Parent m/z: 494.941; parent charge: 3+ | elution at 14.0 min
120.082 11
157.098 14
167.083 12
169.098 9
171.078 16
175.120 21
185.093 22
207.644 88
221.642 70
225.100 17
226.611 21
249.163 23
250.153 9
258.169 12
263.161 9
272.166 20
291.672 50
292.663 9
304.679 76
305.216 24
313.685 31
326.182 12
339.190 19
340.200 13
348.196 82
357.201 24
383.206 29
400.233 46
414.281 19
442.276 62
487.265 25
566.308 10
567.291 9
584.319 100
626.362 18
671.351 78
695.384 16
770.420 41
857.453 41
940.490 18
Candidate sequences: {"[+304.2071]-HSPAGLESRPQ": "85%"}
Modified residues: a TMTpro tag on the N-terminus
Chemical formula: C57[13C]7H104N18[15N]2O20
Calculated monoisotopic mass: 1481.7911 Da
Cleavages seen: 4 of 10
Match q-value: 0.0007
Neutral mass: 1481.801 Da
Order not shown by the fragments: S2-P3, A4-E7, R9-Q11
Fragment annotation: [(221.642, "b1^2+"), (304.679, "b3-H2O^2+"), (305.216, "cleaved tag"), (313.685, "b3^2+"), (340.200, "b4-H2O^2+"), (383.206, "y3-NH3"), (400.233, "y3"), (414.281, "a1"), (442.276, "b1"), (487.265, "y4"), (626.362, "b3"), (857.453, "y8")]

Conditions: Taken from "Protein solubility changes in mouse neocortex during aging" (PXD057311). The sample is from Mus musculus. Experimental condition: run type: fraction series; material: neocortex; fraction: basic pH fraction 54. Peptides were produced with trypsin as the protease. Spectra from Orbitrap Exploris 480, fragmentation method HCD.